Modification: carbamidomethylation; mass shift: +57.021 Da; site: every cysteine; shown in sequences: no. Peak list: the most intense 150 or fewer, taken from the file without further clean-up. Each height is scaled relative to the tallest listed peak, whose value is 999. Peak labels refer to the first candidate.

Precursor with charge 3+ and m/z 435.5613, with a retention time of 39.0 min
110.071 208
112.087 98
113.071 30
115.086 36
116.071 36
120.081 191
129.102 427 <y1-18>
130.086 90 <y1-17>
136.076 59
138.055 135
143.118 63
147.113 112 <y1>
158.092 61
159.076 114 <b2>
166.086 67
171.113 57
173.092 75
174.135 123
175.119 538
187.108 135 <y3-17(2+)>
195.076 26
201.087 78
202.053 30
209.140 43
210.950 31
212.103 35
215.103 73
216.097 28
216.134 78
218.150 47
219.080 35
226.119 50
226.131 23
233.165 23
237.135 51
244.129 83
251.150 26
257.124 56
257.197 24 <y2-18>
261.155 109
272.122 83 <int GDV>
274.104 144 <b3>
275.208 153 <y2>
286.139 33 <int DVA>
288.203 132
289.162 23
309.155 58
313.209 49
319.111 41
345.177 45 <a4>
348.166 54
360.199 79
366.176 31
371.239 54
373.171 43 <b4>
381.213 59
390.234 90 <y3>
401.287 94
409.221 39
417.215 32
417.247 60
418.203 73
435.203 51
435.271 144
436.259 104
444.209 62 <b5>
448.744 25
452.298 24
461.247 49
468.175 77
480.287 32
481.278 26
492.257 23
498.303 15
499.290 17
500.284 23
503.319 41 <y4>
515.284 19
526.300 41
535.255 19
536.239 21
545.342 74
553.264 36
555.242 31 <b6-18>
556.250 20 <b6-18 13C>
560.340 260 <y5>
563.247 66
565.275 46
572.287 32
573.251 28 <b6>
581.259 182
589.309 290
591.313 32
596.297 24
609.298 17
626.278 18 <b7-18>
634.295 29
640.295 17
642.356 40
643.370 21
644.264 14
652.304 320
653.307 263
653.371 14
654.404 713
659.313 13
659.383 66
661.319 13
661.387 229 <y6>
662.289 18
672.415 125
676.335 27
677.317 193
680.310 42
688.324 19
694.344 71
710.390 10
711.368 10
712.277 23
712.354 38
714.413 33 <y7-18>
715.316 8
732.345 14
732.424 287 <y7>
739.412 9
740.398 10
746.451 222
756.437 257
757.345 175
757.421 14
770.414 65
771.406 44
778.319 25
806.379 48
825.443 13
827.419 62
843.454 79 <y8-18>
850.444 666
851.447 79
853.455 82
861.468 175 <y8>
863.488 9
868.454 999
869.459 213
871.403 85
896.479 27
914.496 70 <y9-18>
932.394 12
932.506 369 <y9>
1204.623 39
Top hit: TGDVAEATGIDKK
Estimated confidence: almost certain, 99%
Modifications: none; Formula: C54H93N15O22; Theoretical neutral mass: 1303.6620 Da; Precursor mass error: +0.1 ppm; Backbone bonds with an ion: 11 of 12; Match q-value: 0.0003; Residues the ladder does not order: T1-G2

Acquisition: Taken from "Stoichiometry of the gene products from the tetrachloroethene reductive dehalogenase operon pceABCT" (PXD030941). The digesting enzyme was trypsin. Analysis was carried out on Orbitrap Exploris 480.